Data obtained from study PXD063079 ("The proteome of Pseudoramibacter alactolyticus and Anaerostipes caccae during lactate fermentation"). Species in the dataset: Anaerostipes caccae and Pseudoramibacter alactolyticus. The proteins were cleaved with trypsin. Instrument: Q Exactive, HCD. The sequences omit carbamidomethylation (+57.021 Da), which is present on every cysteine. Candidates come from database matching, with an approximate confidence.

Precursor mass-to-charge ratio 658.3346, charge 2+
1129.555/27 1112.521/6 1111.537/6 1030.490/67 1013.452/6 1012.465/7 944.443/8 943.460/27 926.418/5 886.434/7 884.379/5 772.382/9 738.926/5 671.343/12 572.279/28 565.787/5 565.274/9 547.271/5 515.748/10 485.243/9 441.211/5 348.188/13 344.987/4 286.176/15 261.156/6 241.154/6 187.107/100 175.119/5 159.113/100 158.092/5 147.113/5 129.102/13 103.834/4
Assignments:
129.102 → y1-H2O
147.113 → y1
159.113 → a2
187.107 → b2
261.156 → y2
286.176 → b3
348.188 → y3
485.243 → y4
515.748 → y10++
565.274 → y11++
572.279 → y5
671.343 → y6
772.382 → y7
886.434 → y8
926.418 → y9-NH3
943.460 → y9
1012.465 → y10-H2O
1013.452 → y10-NH3
1030.490 → y10
1111.537 → y11-H2O
1112.521 → y11-NH3
1129.555 → y11
Call: SVVSGNTVSHSNK, probability 99%
Modifications: none; Molecular formula: C53H90N18O21; Precursor mass error: +1.4 ppm; Bond coverage: 11 of 12; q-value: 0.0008; Protein: Large ribosomal subunit protein bL28 (rpmB, E6MJ97); Protein positions: 11-23; Observed mass: 1314.655 Da